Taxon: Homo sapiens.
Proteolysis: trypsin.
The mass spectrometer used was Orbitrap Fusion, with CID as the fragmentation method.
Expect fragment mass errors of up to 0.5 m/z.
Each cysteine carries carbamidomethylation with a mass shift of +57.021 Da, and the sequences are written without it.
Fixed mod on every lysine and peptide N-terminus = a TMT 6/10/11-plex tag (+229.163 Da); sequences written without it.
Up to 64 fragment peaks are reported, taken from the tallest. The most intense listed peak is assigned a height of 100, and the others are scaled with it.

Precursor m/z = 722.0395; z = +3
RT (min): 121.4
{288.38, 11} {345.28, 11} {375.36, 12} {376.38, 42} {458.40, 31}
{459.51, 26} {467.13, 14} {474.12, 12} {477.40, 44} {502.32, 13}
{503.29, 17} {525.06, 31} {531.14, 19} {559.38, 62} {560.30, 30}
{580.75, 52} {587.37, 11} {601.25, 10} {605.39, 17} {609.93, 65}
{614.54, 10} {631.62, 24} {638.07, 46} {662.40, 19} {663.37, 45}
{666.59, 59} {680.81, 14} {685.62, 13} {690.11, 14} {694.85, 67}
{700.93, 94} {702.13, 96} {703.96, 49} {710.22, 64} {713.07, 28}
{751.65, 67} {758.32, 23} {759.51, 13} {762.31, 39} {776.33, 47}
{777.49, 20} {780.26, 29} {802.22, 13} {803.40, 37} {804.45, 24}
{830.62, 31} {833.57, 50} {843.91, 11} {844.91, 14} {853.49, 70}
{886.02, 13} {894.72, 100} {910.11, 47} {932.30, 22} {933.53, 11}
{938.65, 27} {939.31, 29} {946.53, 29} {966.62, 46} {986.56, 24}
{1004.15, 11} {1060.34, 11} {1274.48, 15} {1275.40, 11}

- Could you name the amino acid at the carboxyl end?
  That is arginine (R).

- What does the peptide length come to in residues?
  A total of 18 residues.

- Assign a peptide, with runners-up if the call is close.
  * GNMVAQSSDVIAVCQSLR: very high, 99%

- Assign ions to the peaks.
  288.38	y2
375.36	y3
503.29	y4
663.37	y5
762.31	y6
833.57	y7
946.53	y8
580.75	y10(2+)
830.62	b6
609.93	b10(2+)
666.59	b11(2+)
702.13	b12(2+)
751.65	b13(2+)
939.31	b16(2+) or y17(2+)
986.56	b8-H2O or b17-H2O(2+)

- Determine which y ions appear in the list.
  y2, y3, y4, y5, y6, y7, y8 and y10.

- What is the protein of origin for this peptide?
  MMS19 nucleotide excision repair protein homolog (MMS19, Q96T76), residues 586 to 603.

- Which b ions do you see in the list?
  b6, b10, b11, b12 and b13.

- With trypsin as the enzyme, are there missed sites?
  Zero.